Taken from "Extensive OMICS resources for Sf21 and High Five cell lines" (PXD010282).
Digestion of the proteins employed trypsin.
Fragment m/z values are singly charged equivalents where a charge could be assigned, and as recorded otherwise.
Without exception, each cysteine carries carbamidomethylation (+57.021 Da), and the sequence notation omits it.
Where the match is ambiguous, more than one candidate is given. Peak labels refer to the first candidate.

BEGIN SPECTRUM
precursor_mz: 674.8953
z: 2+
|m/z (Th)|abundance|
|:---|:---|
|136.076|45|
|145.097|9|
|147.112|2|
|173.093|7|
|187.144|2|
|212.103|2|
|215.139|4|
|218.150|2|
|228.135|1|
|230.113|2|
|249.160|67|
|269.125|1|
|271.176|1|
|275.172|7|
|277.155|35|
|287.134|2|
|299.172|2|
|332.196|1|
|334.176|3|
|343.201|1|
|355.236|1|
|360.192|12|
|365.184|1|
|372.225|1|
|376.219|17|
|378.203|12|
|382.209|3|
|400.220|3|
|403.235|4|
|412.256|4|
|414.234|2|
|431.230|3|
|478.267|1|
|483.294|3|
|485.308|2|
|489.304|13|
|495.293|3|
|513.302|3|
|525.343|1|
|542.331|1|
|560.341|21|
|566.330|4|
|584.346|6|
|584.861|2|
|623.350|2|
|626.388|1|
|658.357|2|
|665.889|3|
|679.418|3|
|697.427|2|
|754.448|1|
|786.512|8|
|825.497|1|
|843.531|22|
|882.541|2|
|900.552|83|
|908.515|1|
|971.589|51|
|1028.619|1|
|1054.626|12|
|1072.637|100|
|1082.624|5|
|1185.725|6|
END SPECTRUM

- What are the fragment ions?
  136.076 is imm Y | 145.097 is int(TA-CO) | 147.112 is y1 | 173.093 is int(TA) | 187.144 is int(LT-CO) | 212.103 is int(TAG-H2O) | 215.139 is int(LT) | 218.150 is y2 | 228.135 is int(GGL) | 230.113 is int(TAG) | 249.160 is a2 | 275.172 is y3 | 277.155 is b2 | 287.134 is int(TAGG) | 299.172 is int(AGGL) | 343.201 is int(LTAG) | 355.236 is int(GLLA) | 360.192 is b3-H2O | 376.219 is y4 | 378.203 is b3 | 431.230 is b4-H2O | 489.304 is y5 | 542.331 is y6-H2O | 560.341 is y6 | 658.357 is b7-H2O | 665.889 is prec-H2O++ | 786.512 is y8 | 843.531 is y9 | 882.541 is y10-H2O | 900.552 is y10 | 971.589 is y11 | 1054.626 is y12-H2O | 1072.637 is y12 | 1185.725 is y13

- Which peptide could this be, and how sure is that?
  YLTAGGLLALTGAK (very high)